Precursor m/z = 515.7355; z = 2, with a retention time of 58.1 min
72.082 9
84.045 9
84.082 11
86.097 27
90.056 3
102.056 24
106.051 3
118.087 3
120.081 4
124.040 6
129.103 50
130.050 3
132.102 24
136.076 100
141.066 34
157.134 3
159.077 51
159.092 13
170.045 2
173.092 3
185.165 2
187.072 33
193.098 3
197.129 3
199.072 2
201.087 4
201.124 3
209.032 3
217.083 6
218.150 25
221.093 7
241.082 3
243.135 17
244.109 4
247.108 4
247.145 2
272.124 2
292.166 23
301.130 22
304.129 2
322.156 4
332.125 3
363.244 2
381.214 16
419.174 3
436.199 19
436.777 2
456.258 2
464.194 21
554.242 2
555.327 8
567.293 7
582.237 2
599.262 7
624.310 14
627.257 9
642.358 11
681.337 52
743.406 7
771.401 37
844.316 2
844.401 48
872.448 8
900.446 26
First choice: GEYGGWYKA
Conf.: high
Modifications: none | Precursor mass error: +0.8 ppm | Bonds covered: 7 of 8 | From protein: Kinesin light chain 1 (KLC1, Q07866) | Taxon: Homo sapiens | Residues whose order the peaks leave open: G1-E2
Marked peaks:
136.076: imm. Y
681.337: y_6
159.077: a_2
844.401: y_7
187.072: b_2
218.150: y_2
102.056: imm. E
292.166: internal YK
301.130: internal GGW
464.194: internal YGGW
381.214: y_3
624.310: y_5
159.092: imm. W
84.082: imm. K-NH3
84.045: imm. E-H2O
221.093: internal YG
567.293: y_4
244.109: internal GW
193.098: internal YG-CO
90.056: y_1
332.125: b_3-H2O
201.124: y_2-NH3

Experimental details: The sample was prepared from Homo sapiens. Sample details: material: ovarian tumor tissue; clinical group: high-grade serous ovarian carcinoma; extract: MHC class I immunoprecipitated peptides (W6/32). These are peptides measured without any protease digest. Analysis was carried out on Q Exactive HF.